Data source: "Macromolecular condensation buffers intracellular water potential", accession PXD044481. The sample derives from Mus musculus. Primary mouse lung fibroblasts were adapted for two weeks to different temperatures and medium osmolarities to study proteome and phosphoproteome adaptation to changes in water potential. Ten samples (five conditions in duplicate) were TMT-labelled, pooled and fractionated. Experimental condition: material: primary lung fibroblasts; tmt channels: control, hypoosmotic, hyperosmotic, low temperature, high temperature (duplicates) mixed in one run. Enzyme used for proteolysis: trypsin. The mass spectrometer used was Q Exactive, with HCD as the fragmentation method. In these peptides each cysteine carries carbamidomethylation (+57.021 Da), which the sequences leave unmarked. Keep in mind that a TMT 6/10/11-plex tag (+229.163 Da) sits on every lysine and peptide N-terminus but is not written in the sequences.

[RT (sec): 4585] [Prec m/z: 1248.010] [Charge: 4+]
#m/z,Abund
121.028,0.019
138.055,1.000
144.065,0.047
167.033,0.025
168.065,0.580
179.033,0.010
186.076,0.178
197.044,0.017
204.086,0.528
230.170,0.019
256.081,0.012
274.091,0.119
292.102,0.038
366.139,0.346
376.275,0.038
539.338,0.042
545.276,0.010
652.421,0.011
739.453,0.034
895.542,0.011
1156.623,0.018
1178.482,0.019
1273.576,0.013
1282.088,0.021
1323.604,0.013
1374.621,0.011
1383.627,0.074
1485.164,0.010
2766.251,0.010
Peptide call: EGETCGAEDNDTCGVSLYK plus an N-glycan near 2426 Da; its composition is open
Probability correct: 0.90
Peak identities: 138.055 = HexNAc fragment oxonium | 144.065 = HexNAc fragment oxonium | 168.065 = HexNAc-2H2O oxonium | 186.076 = HexNAc-H2O oxonium | 204.086 = HexNAc oxonium | 230.170 = tag ion | 366.139 = HexHexNAc oxonium | 376.275 = y1 | 539.338 = y2 | 545.276 = b3 | 652.421 = y3 | 739.453 = y4 | 895.542 = y6 | 1156.623 = y8 | 1178.482 = b9 | 1282.088 = Y0^2 | 1383.627 = Y1^2 | 1485.164 = Y2^2 | 2766.251 = Y1